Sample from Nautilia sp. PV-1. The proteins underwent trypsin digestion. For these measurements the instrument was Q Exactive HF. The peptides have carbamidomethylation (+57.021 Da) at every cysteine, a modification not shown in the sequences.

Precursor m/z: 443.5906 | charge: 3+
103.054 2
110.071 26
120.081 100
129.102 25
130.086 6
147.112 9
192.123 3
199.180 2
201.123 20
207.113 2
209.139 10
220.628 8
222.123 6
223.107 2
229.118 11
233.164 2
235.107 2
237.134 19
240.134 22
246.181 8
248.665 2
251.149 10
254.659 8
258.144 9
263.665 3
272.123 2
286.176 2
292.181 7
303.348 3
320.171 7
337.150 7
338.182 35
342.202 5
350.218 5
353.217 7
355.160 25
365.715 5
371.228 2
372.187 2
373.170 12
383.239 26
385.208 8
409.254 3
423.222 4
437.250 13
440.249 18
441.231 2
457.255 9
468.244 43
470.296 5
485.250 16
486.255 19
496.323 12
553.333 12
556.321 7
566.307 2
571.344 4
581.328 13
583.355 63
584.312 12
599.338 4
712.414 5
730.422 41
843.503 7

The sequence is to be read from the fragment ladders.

A precursor at m/z 443.5906 with charge 3+ means a neutral mass of 1327.750 Da.

y ladder, starting at 19.018 for water plus a proton, read from the C-terminus:
y1 147.112: +128.094 = K
y2 246.181: +99.069 = V
y3 383.239: +137.058 = H
y4 496.323: +113.084 = L/I
y5 583.355: +87.032 = S
y6 730.422: +147.067 = F
y7 843.503: +113.081 = L/I
How far from the last y ion to MH+? 485.25 = a stretch of undetermined residues

Stepping through the b ions from the N-terminus, beginning from a proton (1.007):
b2 258.144: +257.137 = possibly E + K, or R + T
b3 373.170: +115.026 = D
b4 486.255: +113.085 = L/I
b5 599.338: +113.083 = L/I

Sequence with mass gaps: <gap 257.137>DLLFSLHVK. L = Leu or Ile.

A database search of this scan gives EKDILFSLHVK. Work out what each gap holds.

257.137 Da is EK, whose residues add up to 257.138.
Calculated mass 1327.750 Da; observed 1327.750 Da.

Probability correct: 99%
Interpreted peaks:
110.071: imm(H)
120.081: imm(F)
129.102: y1-H2O
130.086: y1-NH3
147.112: y1
192.123: y3^2
201.123: internal SL
207.113: internal FS-CO
209.139: internal HV-CO
229.118: internal DI
235.107: internal FS
237.134: internal HV
240.134: b2-H2O
246.181: y2
248.665: y4^2
251.149: internal LH
258.144: b2
292.181: y5^2
320.171: internal SLH-H2O
338.182: internal SLH
342.202: internal DIL
350.218: internal LHV
355.160: b3-H2O
365.715: y6^2
373.170: b3
383.239: y3
437.250: internal SLHV
468.244: b4-H2O
470.296: internal KDIL
485.250: internal FSLH
486.255: b4
496.323: y4
571.344: a5
581.328: b5-H2O
583.355: y5
599.338: b5
712.414: y6-H2O
730.422: y6
843.503: y7